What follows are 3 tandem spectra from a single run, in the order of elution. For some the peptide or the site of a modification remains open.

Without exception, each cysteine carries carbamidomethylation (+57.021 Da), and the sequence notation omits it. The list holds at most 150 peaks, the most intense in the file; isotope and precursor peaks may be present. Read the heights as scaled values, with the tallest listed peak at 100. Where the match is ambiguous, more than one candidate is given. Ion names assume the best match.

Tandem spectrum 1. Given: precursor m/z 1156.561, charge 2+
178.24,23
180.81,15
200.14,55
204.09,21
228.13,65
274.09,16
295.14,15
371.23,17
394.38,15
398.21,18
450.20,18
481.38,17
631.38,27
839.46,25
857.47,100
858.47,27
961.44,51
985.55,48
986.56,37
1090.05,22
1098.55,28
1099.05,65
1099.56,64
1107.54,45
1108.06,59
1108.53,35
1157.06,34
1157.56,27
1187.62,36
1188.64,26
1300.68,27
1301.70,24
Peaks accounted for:
m/z 631.38: y5
m/z 857.47: y7
m/z 1187.62: y10
m/z 228.13: b2
m/z 371.23: y3-NH3
m/z 839.46: y7-H2O
m/z 200.14: a2
m/z 858.47: y7 M+1
Best hit: NLTS[+79.9663]SSLNDISDKPEKDQLK
Posterior probability: 0.30
Next best: NLTSSS[+79.9663]LNDISDKPEKDQLK - 0.25; NLTSS[+79.9663]SLNDISDKPEKDQLK - 0.20; NLT[+79.9663]SSSLNDISDKPEKDQLK - 0.10
Organism: Mus musculus

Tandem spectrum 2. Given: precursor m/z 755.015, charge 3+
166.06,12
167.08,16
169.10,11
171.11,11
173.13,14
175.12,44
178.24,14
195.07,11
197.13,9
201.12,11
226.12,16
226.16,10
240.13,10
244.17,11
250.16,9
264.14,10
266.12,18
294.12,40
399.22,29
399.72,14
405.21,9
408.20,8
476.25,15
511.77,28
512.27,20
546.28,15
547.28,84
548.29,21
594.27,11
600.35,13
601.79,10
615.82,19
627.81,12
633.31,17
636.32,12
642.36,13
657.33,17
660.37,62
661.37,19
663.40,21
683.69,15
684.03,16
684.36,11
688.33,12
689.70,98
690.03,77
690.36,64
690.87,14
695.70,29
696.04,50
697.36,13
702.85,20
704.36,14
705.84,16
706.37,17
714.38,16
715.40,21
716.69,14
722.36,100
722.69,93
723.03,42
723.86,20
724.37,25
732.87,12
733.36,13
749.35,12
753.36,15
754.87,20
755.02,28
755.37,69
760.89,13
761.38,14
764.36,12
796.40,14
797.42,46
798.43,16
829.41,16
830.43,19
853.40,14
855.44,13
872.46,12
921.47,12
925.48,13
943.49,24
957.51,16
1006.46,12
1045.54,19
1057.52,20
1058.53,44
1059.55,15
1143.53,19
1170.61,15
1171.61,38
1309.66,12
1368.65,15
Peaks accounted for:
m/z 175.12: y1
m/z 405.21: y3
m/z 476.25: y4
m/z 547.28: y5
m/z 660.37: y6
m/z 797.42: y7
m/z 399.22: y7 2+
m/z 925.48: y8
m/z 511.77: y9 2+
m/z 761.38: b7
m/z 642.36: y6-H2O
m/z 546.28: y10-H3PO4 2+
m/z 702.85: y13-H3PO4 2+
m/z 250.16: b3-H2O
m/z 663.40: b7-H3PO4
m/z 1143.53: b11-H3PO4
m/z 1368.65: b13-H3PO4
m/z 753.36: b14-H3PO4 2+
m/z 722.36: parent-H3PO4 3+
m/z 755.02: parent 3+
m/z 399.72: y7 2+ M+1
m/z 512.27: y9 2+ M+1
m/z 548.29: y5 M+1
m/z 661.37: y6 M+1
m/z 722.69: parent-H3PO4 3+ M+1
m/z 723.03: parent-H3PO4 3+ M+2
m/z 798.43: y7 M+1
Best hit: GPLGLRS[+79.9663]PSES[+79.9663]PQHIAATER
Posterior probability: 0.95
Mods: phosphorylation on S7 and phosphorylation on S11 | Backbone bonds with an ion: 9 of 19 | Organism: Mus musculus

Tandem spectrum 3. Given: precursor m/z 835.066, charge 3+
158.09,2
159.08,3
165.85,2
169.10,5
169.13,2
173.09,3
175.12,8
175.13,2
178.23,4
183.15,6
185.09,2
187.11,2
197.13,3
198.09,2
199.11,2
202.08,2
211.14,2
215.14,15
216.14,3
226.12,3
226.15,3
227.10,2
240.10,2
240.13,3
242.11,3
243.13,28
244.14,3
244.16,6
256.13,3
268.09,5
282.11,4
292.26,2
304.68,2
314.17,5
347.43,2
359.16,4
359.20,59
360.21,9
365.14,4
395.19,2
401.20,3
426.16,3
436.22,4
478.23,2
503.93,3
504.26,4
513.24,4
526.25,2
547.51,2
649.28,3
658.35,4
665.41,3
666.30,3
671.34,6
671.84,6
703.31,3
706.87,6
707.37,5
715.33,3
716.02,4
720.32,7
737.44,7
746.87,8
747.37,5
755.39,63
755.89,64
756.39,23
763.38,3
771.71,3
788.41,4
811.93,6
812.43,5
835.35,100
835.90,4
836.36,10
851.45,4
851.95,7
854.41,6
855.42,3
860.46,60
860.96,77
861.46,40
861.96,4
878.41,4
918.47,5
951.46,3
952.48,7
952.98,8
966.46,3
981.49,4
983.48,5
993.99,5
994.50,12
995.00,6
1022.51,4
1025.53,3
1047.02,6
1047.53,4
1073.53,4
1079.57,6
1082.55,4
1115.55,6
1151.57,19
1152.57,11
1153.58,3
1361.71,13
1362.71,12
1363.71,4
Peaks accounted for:
m/z 175.12: y1
m/z 359.20: y3
m/z 436.22: y8 2+
m/z 671.34: y14 2+
m/z 706.87: y15 2+
m/z 755.39: y16 2+
m/z 811.93: y17 2+
m/z 860.46: y18 2+
m/z 243.13: b2
m/z 314.17: b3
m/z 401.20: b4
m/z 158.09: y1-NH3
m/z 854.41: y8-NH3
m/z 746.87: y16-NH3 2+
m/z 851.45: y18-H2O 2+
m/z 851.95: y18-NH3 2+
m/z 952.48: y20-H3PO4 2+
m/z 215.14: a2
m/z 159.08: int AS
m/z 169.10: int PA
m/z 183.15: int PL-CO
m/z 185.09: int PS
m/z 187.11: int SV
m/z 202.08: int GGS
m/z 211.14: int PL
m/z 226.12: int PAG
m/z 242.11: int PGS
m/z 513.24: int PGSRD
m/z 244.14: b2 M+1
m/z 360.21: y3 M+1
m/z 671.84: y14 2+ M+1
m/z 707.37: y15 2+ M+1
m/z 747.37: y16-NH3 2+ M+1
m/z 755.89: y16 2+ M+1
m/z 756.39: y16 2+ M+2
m/z 812.43: y17 2+ M+1
m/z 855.42: y8-NH3 M+1
m/z 860.96: y18 2+ M+1
m/z 861.46: y18 2+ M+2
m/z 861.96: y18 2+ M+3
m/z 952.98: y20-H3PO4 2+ M+1
Best hit: LEASTS[+79.9663]DPLPAGGGSVLPGSRDPSR
Posterior probability: 0.80
Next best: LEAS[+79.9663]TSDPLPAGGGSVLPGSRDPSR - 0.10; LEAST[+79.9663]SDPLPAGGGSVLPGSRDPSR - 0.10
Organism: Mus musculus

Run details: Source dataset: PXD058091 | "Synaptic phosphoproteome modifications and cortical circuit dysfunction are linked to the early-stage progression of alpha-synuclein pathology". The sample under study is from Mus musculus. Sample details: strain: C57; material: sensorimotor cortex homogenate; treatment: monomeric alpha-synuclein (control); time: 3 months post-injection; extract: phosphopeptide enrichment (PolyMAC). The peptides result from digestion with trypsin. Mass spectrometer: Orbitrap Fusion Lumos. Fragmentation method: HCD.